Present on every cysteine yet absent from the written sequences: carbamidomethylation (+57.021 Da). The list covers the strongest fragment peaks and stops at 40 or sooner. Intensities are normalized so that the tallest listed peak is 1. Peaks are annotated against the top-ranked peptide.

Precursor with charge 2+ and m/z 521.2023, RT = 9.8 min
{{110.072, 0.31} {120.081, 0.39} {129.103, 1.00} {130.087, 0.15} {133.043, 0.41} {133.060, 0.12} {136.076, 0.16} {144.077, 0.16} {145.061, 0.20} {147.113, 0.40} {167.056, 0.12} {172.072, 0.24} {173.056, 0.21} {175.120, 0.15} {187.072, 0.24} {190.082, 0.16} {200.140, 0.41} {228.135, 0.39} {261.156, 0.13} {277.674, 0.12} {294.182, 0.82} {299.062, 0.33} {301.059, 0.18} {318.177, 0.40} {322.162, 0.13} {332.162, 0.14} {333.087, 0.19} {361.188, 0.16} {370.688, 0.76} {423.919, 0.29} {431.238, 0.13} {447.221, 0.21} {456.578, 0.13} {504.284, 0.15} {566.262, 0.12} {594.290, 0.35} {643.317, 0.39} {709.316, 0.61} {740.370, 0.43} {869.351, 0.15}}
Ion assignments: {"120.081": "imm. F", "129.103": "y1-H2O", "130.087": "y1-NH3", "133.043": "imm. C(cam)", "145.061": "a2", "147.113": "y1", "173.056": "b2", "261.156": "y2", "318.177": "y3", "333.087": "b3", "447.221": "y4", "594.290": "y5", "709.316": "y6", "869.351": "y7"}
Rank 1: DGCDFEGNK - near certain
Modified residues: only the fixed ones | Theoretical neutral mass: 1040.3869 Da | Matched intensity: 42% | Bond coverage: 7 of 8 | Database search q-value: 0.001 | Taxon: Plasmodium falciparum

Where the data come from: Species sampled: Plasmodium falciparum 3D7. Recorded for this sample: strain: 3D7; material: gametocytes; extract: acid-extracted histones, in-gel digest. Cleaved with trypsin. Instrument for these spectra: Q Exactive Plus.